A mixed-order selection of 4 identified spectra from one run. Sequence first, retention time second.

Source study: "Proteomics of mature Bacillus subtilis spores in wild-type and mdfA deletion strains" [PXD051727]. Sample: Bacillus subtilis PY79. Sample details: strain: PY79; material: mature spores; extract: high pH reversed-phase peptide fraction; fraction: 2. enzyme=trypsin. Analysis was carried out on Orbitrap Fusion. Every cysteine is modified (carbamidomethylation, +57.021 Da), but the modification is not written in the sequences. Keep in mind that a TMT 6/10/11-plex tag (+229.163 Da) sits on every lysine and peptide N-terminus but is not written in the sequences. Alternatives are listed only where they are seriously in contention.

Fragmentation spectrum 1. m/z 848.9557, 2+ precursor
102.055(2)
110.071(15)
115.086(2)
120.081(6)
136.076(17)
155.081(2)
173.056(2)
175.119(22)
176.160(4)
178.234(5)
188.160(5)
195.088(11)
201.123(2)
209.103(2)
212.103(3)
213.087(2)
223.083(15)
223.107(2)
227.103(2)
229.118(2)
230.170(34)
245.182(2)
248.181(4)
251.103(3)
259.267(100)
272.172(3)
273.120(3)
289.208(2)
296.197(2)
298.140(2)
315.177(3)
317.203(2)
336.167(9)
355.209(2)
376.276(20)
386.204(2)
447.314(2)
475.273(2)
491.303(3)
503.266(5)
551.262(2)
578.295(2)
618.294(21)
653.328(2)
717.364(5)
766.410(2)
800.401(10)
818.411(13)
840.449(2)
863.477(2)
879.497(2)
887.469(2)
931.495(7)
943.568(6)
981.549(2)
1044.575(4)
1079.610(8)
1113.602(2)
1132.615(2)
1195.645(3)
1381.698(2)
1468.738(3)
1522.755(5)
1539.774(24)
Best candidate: SGEDVTLLSYLDR
Estimated confidence: 99%
Alternatives: none in contention
Peak labels: 102.06 Imm-E; 136.08 Imm-Y; 175.12 y1; 230.17 whole tag; 273.12 y2-NH3; 289.21 a1; 317.20 b1; 386.20 y3-NH3; 475.27 a3; 503.27 b3; 618.29 b4; 653.33 y5; 717.36 b5; 766.41 y6; 800.40 b6-H2O; 818.41 b6; 879.50 y7; 931.50 b7; 1044.58 b8; 1079.61 y9; 1113.60 b9-H2O
Elution time: 83.3 minutes

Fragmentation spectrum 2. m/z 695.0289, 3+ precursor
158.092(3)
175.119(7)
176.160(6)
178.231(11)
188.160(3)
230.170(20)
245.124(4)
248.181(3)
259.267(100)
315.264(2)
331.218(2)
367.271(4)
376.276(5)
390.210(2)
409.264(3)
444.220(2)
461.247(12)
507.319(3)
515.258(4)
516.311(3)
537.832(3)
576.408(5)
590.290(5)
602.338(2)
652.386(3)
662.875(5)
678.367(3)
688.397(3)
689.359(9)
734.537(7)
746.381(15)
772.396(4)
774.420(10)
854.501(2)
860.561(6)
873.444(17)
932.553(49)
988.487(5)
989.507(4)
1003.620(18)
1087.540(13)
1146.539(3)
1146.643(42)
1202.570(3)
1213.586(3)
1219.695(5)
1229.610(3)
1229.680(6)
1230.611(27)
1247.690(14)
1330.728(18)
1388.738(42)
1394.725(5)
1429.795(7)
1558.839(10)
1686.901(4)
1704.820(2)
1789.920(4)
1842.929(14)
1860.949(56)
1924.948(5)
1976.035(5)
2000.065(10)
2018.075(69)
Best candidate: TKEDVDTM[+15.9949]VEAGASR
Estimated confidence: 99%
Alternatives: none in contention
Peak labels: 158.09 y1-NH3; 175.12 y1; 230.17 whole tag; 245.12 y2-NH3; 331.22 b1; 390.21 y4; 409.26 b3 2+; 444.22 y5-NH3; 461.25 y5; 516.31 b5 2+; 590.29 y6; 602.34 int. KED; 689.36 y7; 772.40 y8-CH4SO; 873.44 y9-CH4SO; 932.55 b4; 1087.54 y11-CH4SO; 1146.64 b6; 1202.57 y12-CH4SO; 1219.70 a7; 1229.68 b7-H2O; 1247.69 b7; 1330.73 b8-CH4SO; 1394.73 b8; 1429.80 b9-CH4SO; 1558.84 b10-CH4SO; 1686.90 b12-CH4SO
Elution time: 32.8 minutes

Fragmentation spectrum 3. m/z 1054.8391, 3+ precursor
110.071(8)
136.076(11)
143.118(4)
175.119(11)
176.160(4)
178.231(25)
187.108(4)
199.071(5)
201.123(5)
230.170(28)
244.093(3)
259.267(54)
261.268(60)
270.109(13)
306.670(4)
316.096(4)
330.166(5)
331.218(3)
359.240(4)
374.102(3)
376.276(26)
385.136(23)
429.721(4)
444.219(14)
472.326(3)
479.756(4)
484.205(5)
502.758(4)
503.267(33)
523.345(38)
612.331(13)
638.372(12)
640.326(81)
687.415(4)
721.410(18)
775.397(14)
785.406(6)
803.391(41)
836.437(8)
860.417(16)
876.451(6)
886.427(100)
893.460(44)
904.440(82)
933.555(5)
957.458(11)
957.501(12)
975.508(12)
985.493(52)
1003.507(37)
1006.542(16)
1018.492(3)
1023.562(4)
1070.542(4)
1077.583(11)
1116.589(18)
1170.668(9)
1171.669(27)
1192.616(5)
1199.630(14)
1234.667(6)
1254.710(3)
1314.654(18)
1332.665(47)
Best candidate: SGEHYTVLTDIQGM[+15.9949]EDALGDM[+15.9949]DFK
Estimated confidence: 99%
Alternatives: none in contention
Peak labels: 110.07 Imm-H; 136.08 Imm-Y; 201.12 int. TV; 230.17 whole tag; 330.17 int. LTD; 376.28 y1; 503.27 b3; 523.35 y2; 612.33 a4; 638.37 y3; 640.33 b4; 721.41 y4-CH4SO; 775.40 a5; 785.41 y4; 803.39 b5; 836.44 y5-CH4SO; 886.43 b6-H2O; 893.46 y6-CH4SO; 904.44 b6; 957.46 y6; 975.51 a7; 985.49 b7-H2O; 1003.51 b7; 1006.54 y7-CH4SO; 1070.54 y7; 1077.58 y8-CH4SO; 1116.59 b8; 1199.63 b9-H2O; 1314.65 b10-H2O; 1332.67 b10
Elution time: 75.0 minutes

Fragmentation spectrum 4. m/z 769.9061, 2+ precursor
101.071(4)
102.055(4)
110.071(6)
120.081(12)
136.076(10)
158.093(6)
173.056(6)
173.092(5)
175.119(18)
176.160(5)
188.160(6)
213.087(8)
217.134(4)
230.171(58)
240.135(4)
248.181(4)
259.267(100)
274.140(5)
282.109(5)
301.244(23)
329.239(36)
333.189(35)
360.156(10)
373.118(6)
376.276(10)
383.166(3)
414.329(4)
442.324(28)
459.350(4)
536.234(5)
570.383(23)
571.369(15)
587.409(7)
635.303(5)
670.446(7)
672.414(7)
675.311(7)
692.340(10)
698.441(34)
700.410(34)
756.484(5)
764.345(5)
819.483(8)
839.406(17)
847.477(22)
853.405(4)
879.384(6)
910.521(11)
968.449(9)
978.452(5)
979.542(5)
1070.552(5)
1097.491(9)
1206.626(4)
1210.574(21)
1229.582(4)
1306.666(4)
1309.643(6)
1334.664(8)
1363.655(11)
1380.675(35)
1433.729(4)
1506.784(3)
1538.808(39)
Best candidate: VIEEFPFDSAR
Estimated confidence: 99%
Alternatives: none in contention
Peak labels: 102.06 Imm-E; 120.08 Imm-F; 158.09 y1-NH3; 175.12 y1; 230.17 whole tag; 301.24 a1; 329.24 b1; 333.19 y3; 360.16 int. PFD; 414.33 a2; 442.32 b2; 571.37 b3; 672.41 a4; 675.31 y6-NH3; 692.34 y6; 700.41 b4; 819.48 a5; 839.41 y7; 847.48 b5; 968.45 y8; 1097.49 y9; 1206.63 b8; 1210.57 y10; 1538.81 prec
Elution time: 76.0 minutes